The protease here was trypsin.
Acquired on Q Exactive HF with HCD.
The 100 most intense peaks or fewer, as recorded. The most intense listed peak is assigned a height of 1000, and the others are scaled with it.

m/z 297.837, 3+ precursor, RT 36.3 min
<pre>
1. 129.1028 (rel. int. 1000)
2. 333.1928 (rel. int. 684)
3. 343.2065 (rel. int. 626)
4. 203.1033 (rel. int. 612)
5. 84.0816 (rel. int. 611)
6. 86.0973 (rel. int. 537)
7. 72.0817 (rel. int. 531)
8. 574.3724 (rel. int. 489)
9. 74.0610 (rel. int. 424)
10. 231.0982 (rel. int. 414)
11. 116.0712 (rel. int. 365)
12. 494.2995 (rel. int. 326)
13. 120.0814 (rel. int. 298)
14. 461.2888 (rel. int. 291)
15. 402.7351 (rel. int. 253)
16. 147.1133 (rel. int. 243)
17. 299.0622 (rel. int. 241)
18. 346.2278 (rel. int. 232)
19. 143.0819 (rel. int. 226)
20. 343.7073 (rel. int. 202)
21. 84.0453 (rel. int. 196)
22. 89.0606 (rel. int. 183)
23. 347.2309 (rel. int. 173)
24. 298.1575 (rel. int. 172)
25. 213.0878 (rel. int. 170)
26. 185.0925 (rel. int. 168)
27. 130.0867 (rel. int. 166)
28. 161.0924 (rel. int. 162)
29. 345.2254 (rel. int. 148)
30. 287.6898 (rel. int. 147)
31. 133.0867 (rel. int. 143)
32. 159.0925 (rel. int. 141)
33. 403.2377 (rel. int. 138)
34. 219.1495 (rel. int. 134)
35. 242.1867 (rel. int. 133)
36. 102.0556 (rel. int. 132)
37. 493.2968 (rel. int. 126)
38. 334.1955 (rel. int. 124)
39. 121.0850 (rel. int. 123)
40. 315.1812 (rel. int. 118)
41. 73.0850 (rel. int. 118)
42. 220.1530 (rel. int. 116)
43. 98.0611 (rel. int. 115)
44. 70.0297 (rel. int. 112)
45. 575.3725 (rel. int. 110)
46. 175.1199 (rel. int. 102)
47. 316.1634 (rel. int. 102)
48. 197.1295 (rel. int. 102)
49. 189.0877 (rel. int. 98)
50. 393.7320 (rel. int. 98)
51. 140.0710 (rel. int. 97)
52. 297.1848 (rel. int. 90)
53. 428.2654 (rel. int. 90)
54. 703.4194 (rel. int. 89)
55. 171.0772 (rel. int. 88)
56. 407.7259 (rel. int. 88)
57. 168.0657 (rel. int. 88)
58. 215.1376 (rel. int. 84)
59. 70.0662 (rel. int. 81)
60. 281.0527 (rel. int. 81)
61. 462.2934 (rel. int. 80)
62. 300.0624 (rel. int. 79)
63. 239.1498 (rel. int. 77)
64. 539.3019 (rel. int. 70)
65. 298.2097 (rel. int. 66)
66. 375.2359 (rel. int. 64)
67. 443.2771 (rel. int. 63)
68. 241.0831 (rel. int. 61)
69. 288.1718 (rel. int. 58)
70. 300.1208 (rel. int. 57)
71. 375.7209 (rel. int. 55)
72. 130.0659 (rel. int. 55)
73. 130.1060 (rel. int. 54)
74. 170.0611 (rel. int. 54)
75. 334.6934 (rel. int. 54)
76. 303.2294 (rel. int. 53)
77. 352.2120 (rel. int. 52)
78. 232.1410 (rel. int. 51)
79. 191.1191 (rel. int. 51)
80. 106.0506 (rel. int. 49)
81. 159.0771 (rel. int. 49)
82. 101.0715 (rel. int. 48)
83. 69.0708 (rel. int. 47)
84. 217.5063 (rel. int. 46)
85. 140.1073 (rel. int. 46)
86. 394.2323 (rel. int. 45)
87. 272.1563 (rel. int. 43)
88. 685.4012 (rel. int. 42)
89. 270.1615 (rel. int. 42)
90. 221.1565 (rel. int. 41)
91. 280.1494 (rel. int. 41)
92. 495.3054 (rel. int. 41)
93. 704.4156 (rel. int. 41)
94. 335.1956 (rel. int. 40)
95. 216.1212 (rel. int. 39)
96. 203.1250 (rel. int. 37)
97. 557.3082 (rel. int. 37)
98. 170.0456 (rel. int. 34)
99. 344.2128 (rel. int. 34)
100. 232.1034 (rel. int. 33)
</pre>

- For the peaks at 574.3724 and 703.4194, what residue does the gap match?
  The residue matching the gap of 129.0470 is glutamate (E), residue mass 129.0426.

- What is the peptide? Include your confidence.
  #1 STEIKWK 99%

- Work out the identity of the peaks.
  y1+ +K 147.1133, y1++ 74.0610, y2+ +W 333.1928, y3+ +K 461.2888, y4+ +I 574.3724, y4++ 287.6898, y5+ +E 703.4194, y5++ 352.2120, y6++ +T 402.7351, b2+ +ST 189.0877, y1-H2O+ 129.1028, y1-NH3+ 130.0867, y2-H2O+ 315.1812, y2-NH3+ 316.1634, y3-H2O+ 443.2771, y5-H2O+ 685.4012, y5-H2O++ 343.2065, y6-H2O++ 393.7320, b2-H2O+ 171.0772, b3-H2O+ 300.1208, a2+ 161.0924, internal IKW 428.2654, internal EIKW 557.3082, E-H2O immonium 84.0453, K-NH3 immonium 84.0816, L/I immonium 86.0973, E immonium 102.0556, W immonium 159.0925, y1-H2O+ M+1 130.1060, y2+ M+1 334.1955, y2+ M+2 335.1956, y5-H2O++ M+1 343.7073, y6-H2O++ M+1 394.2323, y6++ M+1 403.2377, y3+ M+1 462.2934, y4+ M+1 575.3725

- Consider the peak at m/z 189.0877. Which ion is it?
  m/z 189.0877 is identified as b2+, representing the first 2 residues (ST), charge 1+.